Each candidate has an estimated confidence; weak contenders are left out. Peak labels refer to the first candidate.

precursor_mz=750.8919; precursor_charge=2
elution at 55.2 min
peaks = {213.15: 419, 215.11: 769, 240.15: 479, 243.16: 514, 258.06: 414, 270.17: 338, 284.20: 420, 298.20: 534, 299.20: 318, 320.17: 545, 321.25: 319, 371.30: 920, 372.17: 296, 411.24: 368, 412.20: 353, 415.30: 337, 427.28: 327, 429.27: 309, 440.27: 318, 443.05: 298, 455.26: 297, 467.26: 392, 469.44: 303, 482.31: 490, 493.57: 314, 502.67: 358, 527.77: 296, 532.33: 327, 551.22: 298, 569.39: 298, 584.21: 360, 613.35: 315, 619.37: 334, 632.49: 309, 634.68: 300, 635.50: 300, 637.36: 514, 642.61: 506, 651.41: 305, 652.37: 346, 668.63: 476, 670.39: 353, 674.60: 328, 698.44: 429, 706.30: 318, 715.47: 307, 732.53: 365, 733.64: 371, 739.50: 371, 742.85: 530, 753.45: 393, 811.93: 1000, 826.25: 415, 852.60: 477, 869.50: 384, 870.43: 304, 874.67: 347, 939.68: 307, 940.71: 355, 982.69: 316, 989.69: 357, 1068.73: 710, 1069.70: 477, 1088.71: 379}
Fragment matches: 320.17 (y3 +ETA), 258.06 (b2 +EK), 371.30 (b3 +I), 668.63 (b6 +PAE), 852.60 (b8 +IA), 939.68 (b9 +S), 1068.73 (b10 +E), 372.17 (b3 iso1), 1069.70 (b10 iso1)
Peptide: EKIPAEIASEIETA
Estimated probability: 98%
Modified residues: none
Mass error: -1.8 ppm
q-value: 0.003
Measured neutral mass: 1499.769 Da
Residues the ladder does not order: E1-K2, P4-E6, I7-A8, E12-A14

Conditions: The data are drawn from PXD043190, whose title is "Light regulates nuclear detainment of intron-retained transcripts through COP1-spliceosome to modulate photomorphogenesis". Organism of origin: Arabidopsis thaliana. Conditions of this sample: genotype: DCS4 overexpression (Flag tag); treatment: immunoprecipitation bait DCS4 (Flag tag). Protease used: trypsin. Tandem mass spectra were obtained on Orbitrap Fusion by means of HCD fragmentation. Fragment m/z values are accurate only to about 0.5.